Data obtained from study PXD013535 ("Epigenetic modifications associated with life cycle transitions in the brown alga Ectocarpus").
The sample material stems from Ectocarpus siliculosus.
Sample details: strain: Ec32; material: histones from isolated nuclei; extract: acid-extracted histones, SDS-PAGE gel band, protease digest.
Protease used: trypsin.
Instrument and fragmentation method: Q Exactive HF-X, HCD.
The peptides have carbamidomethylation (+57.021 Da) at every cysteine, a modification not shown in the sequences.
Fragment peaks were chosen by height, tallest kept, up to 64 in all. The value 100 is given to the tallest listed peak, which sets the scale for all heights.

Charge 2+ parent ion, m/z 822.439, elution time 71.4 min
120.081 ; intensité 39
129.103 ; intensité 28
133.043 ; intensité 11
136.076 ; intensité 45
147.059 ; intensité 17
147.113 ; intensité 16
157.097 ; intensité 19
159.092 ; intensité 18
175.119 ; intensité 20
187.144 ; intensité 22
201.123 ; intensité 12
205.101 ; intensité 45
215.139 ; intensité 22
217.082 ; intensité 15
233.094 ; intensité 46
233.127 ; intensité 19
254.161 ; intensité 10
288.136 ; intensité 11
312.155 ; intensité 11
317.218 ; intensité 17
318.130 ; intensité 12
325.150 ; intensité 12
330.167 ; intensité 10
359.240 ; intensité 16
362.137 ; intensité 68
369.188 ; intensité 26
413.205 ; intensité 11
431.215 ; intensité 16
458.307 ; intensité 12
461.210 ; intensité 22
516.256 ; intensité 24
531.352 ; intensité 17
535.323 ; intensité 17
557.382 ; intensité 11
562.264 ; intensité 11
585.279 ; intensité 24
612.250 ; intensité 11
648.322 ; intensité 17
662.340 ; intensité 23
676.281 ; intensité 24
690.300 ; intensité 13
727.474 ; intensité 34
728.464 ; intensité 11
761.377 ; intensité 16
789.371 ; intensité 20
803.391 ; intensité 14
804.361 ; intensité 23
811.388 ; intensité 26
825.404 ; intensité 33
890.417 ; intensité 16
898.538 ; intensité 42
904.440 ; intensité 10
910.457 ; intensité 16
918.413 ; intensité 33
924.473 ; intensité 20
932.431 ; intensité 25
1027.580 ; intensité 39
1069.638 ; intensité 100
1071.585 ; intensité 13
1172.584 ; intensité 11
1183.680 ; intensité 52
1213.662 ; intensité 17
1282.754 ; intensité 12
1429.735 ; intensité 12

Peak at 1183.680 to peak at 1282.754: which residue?
Spacing 99.074 -> valine (V), residue mass 99.068.

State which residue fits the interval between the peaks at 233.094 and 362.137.
Gap of 129.043 observed, consistent with residue mass 129.043 for glutamate (E).

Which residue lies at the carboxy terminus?
Arginine (R)

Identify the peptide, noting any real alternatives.
TMEVNPTNSIVVALR (probable)

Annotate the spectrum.
175.119: y1, 205.101: a2, 233.094: b2, 359.240: y3, 362.137: b3, 458.307: y4, 461.210: b4, 535.323: y10++, 557.382: y5, 1069.638: y10, 1183.680: y11, 1282.754: y12
Apparently also in the isolation window: ITDTWEGNPVTLGLK (2+, m/z 822.44): 147.113: y1, 215.139: b2, 317.218: y3, 330.167: b3, 431.215: b4, 531.352: y5, 727.474: y7, 898.538: y9, 1027.580: y10, 1213.662: y11, 1429.735: y13